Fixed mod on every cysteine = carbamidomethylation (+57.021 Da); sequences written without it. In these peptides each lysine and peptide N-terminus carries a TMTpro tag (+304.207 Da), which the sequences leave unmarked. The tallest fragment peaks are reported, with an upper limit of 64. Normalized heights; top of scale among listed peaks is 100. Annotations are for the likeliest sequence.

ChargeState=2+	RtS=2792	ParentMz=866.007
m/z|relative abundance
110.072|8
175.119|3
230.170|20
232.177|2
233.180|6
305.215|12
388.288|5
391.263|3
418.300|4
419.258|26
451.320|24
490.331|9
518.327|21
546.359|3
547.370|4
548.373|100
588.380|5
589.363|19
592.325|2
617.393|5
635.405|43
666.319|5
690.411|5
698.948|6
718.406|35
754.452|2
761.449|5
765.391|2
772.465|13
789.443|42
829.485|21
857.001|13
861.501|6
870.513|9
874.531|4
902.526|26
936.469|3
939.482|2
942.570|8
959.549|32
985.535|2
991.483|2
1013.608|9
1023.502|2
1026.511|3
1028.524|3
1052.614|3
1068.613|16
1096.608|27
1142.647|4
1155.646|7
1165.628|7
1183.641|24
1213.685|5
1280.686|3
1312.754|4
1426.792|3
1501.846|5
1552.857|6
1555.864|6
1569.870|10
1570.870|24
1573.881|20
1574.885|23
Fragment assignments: 110.07 = imm. H; 305.22 = tag ion; 391.26 = a1; 419.26 = b1; 451.32 = y1; 490.33 = a2; 518.33 = b2; 548.37 = y2; 589.36 = b3; 592.33 = b9^2; 617.39 = y3-H2O; 635.41 = y3; 690.41 = a4; 718.41 = b4; 754.45 = y4-H2O; 761.45 = a5; 772.47 = y4; 789.44 = b5; 829.49 = y5; 857.00 = parent-H2O^2; 874.53 = a6; 902.53 = b6; 942.57 = y6; 959.55 = b7; 1013.61 = y7; 1068.61 = a8; 1096.61 = b8; 1142.65 = y8; 1155.65 = a9; 1165.63 = b9-H2O; 1183.64 = b9; 1213.69 = y9; 1280.69 = b10; 1312.75 = y10
Call: NVAEALGHSPK
Assignment confidence: confident
Modified residues: only the fixed ones
Molecular formula: C64[13C]14H129N17[15N]4O22
Theoretical neutral mass: 1729.9972 Da
Explained intensity: 75%
Protein: Interferon regulatory factor 2-binding protein 1 (IRF2BP1, Q8IU81)
Taxon: Homo sapiens

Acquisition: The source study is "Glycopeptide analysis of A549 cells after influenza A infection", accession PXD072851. Conditions of this sample: organism: Homo sapiens; influenza A virus; strain: A549; material: cells; fraction: F14. Proteolysis was carried out with trypsin. Fragmentation was carried out by HCD.